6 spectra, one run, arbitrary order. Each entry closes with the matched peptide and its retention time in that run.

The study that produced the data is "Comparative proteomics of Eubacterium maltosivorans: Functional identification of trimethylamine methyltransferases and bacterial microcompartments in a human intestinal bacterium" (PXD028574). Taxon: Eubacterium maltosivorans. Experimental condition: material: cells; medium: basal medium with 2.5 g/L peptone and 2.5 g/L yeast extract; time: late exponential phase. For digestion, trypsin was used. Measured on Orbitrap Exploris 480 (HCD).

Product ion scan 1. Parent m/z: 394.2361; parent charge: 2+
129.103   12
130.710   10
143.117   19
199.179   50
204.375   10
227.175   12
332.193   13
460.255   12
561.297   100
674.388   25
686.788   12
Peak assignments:
- y3, 332.19
- y5, 460.26
- y6, 561.30
- y7, 674.39
- b2, 227.18
- y1-H2O, 129.10
- a2, 199.18
Proposed peptide: IITGAGQK
Confidence: 0.99
Eluted at 21.1 min

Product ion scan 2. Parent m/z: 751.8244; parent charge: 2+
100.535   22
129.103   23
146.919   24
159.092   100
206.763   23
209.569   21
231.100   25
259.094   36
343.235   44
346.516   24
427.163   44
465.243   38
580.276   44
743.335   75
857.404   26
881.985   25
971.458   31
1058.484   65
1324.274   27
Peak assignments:
- y4, 465.24
- y5, 580.28
- y6, 743.34
- y8, 971.46
- y9, 1058.48
- b2, 259.09
- y1-H2O, 129.10
- b3-H2O, 427.16
- a2, 231.10
- immonium W, 159.09
Proposed peptide: EEWSDLYN[Deamidated]NFGK
Confidence: 0.90
Other candidates: EEWSDLYNN[Deamidated]FGK (0.10)
Eluted at 27.8 min

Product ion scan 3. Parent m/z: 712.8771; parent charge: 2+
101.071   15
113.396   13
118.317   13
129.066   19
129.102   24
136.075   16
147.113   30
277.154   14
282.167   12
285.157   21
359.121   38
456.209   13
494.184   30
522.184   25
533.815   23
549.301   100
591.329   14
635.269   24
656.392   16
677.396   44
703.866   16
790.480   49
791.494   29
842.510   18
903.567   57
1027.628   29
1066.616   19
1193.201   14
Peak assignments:
- y1, 147.11
- y5, 549.30
- y6, 677.40
- y7, 790.48
- y8, 903.57
- y9, 1066.62
- y9^2, 533.82
- y10^2, 591.33
- b2, 129.07
- b4, 359.12
- b5, 522.18
- b6, 635.27
- y1-H2O, 129.10
- a2, 101.07
- a5, 494.18
- parent-H2O^2, 703.87
- internal YL, 277.15
- immonium Y, 136.08
Proposed peptide: GADDYLIKPFSAK
Confidence: 0.99
Eluted at 34.0 min

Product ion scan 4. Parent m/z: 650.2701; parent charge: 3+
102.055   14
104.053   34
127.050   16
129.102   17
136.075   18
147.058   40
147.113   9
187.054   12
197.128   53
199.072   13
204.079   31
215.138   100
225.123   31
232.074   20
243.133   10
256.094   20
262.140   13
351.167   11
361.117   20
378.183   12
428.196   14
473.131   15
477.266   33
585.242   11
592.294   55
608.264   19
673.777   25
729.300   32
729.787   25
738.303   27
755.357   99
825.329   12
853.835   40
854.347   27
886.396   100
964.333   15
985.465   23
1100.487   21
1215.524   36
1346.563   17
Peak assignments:
- y1, 147.11
- y2, 262.14
- y4, 477.27
- y5, 592.29
- y6, 755.36
- y6^2, 378.18
- y7, 886.40
- y8, 985.47
- y9, 1100.49
- y10, 1215.52
- y10^2, 608.26
- y11, 1346.56
- y11^2, 673.78
- y12^2, 738.30
- y13^2, 825.33
- y14^2, 853.84
- b2, 243.13
- b8, 964.33
- y1-H2O, 129.10
- y12-H2O^2, 729.30
- y12-NH3^2, 729.79
- b2-H2O, 225.12
- b5-H2O, 585.24
- a1, 102.06
- a2, 215.14
- internal GC[Propionamide]-CO, 204.08
- internal GC[Propionamide], 232.07
- internal GC[Propionamide]E, 361.12
- immonium M, 104.05
- immonium Y, 136.08
Proposed peptide: ELGC[Propionamide]EMDDVMYDSKDK
Confidence: 0.90
Eluted at 21.7 min

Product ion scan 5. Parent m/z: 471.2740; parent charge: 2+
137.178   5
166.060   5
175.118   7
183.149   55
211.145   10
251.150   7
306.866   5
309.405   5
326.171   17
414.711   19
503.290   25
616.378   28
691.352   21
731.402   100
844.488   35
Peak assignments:
- y1, 175.12
- y5, 503.29
- y6, 616.38
- y7, 731.40
- y8, 844.49
- b2, 211.15
- b3, 326.17
- a2, 183.15
Proposed peptide: PIDLSAVAR
Confidence: 0.99
Eluted at 26.0 min

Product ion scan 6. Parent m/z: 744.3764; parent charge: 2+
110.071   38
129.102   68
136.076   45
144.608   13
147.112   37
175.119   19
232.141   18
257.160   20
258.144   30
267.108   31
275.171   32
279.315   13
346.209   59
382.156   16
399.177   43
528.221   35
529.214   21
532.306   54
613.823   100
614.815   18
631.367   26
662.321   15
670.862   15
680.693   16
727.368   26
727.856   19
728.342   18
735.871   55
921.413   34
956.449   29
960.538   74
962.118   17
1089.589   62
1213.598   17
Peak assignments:
- y1, 147.11
- y2, 275.17
- y3, 346.21
- y5, 532.31
- y9, 960.54
- y10, 1089.59
- y11^2, 613.82
- b3, 399.18
- b4, 528.22
- b8, 956.45
- b11, 1213.60
- y1-H2O, 129.10
- y2-H2O, 257.16
- y2-NH3, 258.14
- b12-H2O^2, 662.32
- parent-NH3^2, 735.87
- internal HE, 267.11
- immonium H, 110.07
Proposed peptide: FNHESEIVSVAQK
Confidence: 0.99
Eluted at 25.5 min